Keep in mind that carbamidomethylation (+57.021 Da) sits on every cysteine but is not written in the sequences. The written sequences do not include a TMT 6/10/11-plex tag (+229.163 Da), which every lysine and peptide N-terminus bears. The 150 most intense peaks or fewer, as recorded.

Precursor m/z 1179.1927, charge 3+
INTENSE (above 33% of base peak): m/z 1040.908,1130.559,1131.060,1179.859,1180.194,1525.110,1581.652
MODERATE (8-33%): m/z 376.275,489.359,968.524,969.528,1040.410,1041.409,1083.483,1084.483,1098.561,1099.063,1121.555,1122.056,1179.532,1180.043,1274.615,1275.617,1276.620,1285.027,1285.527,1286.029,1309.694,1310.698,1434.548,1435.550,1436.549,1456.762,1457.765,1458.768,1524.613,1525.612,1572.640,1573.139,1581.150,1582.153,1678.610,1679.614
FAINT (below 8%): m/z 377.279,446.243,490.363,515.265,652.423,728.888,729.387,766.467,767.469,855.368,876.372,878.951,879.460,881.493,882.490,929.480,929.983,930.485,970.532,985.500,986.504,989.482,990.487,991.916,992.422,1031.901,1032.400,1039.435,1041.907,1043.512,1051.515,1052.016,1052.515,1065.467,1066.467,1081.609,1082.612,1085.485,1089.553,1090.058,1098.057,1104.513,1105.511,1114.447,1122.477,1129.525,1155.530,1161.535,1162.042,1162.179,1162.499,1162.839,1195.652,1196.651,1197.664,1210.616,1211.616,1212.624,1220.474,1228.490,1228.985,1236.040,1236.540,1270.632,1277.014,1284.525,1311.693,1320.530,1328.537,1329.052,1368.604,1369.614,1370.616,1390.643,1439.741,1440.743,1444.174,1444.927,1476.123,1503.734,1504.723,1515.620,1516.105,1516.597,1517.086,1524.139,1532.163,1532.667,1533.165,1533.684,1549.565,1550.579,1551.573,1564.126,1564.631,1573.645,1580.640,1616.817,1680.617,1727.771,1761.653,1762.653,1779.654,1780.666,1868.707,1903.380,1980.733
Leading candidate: ENNCEYT[Phospho]DVDETSNVFNNLSDNYIK, likely, 80% / ENNCEY[Phospho]TDVDETSNVFNNLSDNYIK, unlikely, 15%
Neutral mass: 3534.556 Da
Assignments, taking the likeliest candidate:
mz,ion
376.275,y1
968.524,y6
1457.765,y10 iso1
1434.548,b9
969.528,y6 iso1
489.359,y2
1456.762,y10
1435.550,b9 iso1
1679.614,b11 iso1
1310.698,y9 iso1
1678.610,b11
1458.768,y10 iso2
1436.549,b9 iso2
1309.694,y9
1680.617,b11 iso2
881.493,y5
1532.667,y23²⁺ iso1
1052.016,y16²⁺ iso1
1196.651,y8 iso1
1533.165,y23²⁺ iso2
766.467,y4
1195.652,y8
1081.609,y7
652.423,y3
1082.612,y7 iso1
1780.666,b12 iso1
377.279,y1 iso1
1439.741,y10-NH3
1039.435,b6
970.532,y6 iso2
1052.515,y16²⁺ iso2
1051.515,y16²⁺
1762.653,b12-H2O iso1
1440.743,y10-NH3 iso1
1550.579,b10 iso1
767.469,y4 iso1
882.490,y5 iso1
879.460,y13²⁺ iso1
1311.693,y9 iso2
876.372,b5
490.363,y2 iso1
1122.477,b7-H3PO4
1549.565,b10
1532.163,y23²⁺
728.888,y10²⁺
1551.573,b10 iso2
1779.654,b12
1980.733,b14
929.480,y14²⁺
729.387,y10²⁺ iso1
1197.664,y8 iso2
1580.640,b11-H3PO4
1761.653,b12-H2O
878.951,y13²⁺

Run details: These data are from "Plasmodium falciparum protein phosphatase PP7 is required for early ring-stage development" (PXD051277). Sample organism: Plasmodium falciparum 3D7. Sample details: strain: 3D7 DiCre PP7-HA:loxP; material: schizonts (saponin-lysed parasite pellet); medium: RPMI 1640 with Albumax II in human erythrocytes; extract: SMOAC phosphopeptide enrichment, basic reversed-phase fractionation; tmt channels: vehicle (DMSO) vs rapamycin-induced PP7 disruption, 5 each; fraction: fraction 4. Proteolysis was carried out with trypsin. For these measurements the instrument was Orbitrap Eclipse and fragmentation was done by CID.